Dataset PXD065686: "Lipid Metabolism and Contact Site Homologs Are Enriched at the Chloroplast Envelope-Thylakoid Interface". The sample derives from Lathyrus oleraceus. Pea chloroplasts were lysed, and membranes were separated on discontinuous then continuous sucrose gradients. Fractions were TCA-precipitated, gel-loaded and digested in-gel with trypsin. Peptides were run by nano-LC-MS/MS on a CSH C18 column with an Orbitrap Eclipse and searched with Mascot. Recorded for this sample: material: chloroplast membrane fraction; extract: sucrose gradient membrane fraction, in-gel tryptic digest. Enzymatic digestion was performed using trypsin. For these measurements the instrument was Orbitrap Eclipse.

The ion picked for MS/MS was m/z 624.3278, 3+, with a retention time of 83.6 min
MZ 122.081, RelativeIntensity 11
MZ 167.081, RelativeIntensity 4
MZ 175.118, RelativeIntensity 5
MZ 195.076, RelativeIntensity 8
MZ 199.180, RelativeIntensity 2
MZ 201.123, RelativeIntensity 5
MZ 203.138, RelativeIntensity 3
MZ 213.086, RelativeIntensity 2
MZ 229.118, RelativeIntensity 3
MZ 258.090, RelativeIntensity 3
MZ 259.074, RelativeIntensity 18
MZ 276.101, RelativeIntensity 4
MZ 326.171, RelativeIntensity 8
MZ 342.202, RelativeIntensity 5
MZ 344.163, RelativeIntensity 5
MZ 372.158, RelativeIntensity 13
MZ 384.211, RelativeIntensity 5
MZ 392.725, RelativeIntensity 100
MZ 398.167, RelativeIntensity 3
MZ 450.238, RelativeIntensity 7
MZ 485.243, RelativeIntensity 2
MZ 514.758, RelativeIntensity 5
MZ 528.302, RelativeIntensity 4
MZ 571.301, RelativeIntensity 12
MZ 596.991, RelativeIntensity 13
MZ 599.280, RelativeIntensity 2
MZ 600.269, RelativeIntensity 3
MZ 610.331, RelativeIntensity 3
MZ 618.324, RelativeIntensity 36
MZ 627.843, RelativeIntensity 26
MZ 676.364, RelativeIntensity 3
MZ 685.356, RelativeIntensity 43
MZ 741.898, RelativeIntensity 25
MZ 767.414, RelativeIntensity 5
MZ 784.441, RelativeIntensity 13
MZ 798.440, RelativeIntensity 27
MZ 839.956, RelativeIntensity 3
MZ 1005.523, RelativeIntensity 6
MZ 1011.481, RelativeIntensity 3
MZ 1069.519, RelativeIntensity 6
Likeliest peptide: QM[Oxidation]LLDLLEDPNEIRR (very high)
Modifications: oxidation on M2
Calculated monoisotopic mass: 1869.9618 Da
Explained intensity: 84%
Backbone bonds with an ion: 9 of 14
Protein: Magnesium transporter (KIW84_057140, A0A9D4X523)
Position in protein: 294-308
Species: Pisum sativum
Residues the ladder does not order: Q1-M2, P10-R14
Assignments: y6^2+ at 392.73, y11^2+ at 685.36, p-H2O^3+ at 618.32, y13^2+ at 798.44, y10^2+ at 627.84, y12^2+ at 741.90, b2-NH3 at 259.07, y6 at 784.44, b3-NH3 at 372.16, y9^2+ at 571.30, y7^2+ at 450.24, b9-H2O at 1069.52, LLD internal at 342.20, y8^2+ at 514.76, y6-NH3 at 767.41, LD-CO internal at 201.12, y6-NH3^2+ at 384.21, y1 at 175.12, b2 at 276.10, LD internal at 229.12, b5-NH3 at 600.27, PNEIR internal at 610.33, b2-H2O at 258.09, y8-NH3 at 1011.48, b4-NH3 at 485.24, DP internal at 213.09, b5-H2O at 599.28